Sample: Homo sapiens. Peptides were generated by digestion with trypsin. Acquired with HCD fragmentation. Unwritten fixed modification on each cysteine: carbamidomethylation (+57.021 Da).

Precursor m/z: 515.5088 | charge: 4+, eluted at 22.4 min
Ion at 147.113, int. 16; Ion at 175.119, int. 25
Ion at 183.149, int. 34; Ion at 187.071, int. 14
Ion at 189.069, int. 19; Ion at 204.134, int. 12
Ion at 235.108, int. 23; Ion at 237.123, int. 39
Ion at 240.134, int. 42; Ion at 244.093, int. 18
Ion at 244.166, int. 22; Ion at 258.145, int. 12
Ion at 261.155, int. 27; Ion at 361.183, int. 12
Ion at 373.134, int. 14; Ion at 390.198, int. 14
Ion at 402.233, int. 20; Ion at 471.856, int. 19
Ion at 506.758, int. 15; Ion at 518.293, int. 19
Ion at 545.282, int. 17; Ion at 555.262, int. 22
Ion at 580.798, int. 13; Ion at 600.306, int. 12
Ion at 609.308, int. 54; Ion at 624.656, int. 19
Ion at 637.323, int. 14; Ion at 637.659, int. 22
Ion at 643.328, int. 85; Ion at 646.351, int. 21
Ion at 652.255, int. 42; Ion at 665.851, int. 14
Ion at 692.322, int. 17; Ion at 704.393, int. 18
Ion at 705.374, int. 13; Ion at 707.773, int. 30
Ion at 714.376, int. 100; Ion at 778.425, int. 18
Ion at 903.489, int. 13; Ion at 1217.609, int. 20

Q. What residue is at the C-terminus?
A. K = lysine.

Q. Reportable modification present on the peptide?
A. The answer is no.

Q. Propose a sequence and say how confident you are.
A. {"MGGEEKPIGAGEEKQKEGGK": "99%"}

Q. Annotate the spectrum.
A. 147.113 y1, 187.071 internal GE, 189.069 b2, 204.134 y2, 240.134 internal EK-H2O, 244.093 internal GGE, 258.145 internal EK, 261.155 y3, 373.134 internal GGEE, 390.198 y4, 518.293 y5, 545.282 y10 2+, 580.798 y11 2+, 600.306 y12-H2O 2+, 609.308 y12 2+, 643.328 y19 3+, 646.351 y6, 665.851 y13 2+, 705.374 y14-H2O 2+, 714.376 y14 2+, 778.425 y15 2+, 903.489 y8, 1217.609 y12

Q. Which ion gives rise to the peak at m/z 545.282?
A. The annotation at m/z 545.282 is y10 2+, which stands for the last 10 residues (GEEKQKEGGK), charge 2+.

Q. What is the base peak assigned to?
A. What appears at m/z 714.376 is y14 2+, namely the last 14 residues (PIGAGEEKQKEGGK), charge 2+.

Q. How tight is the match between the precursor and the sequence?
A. Theoretical m/z = 515.5086, thus error = +0.4 ppm.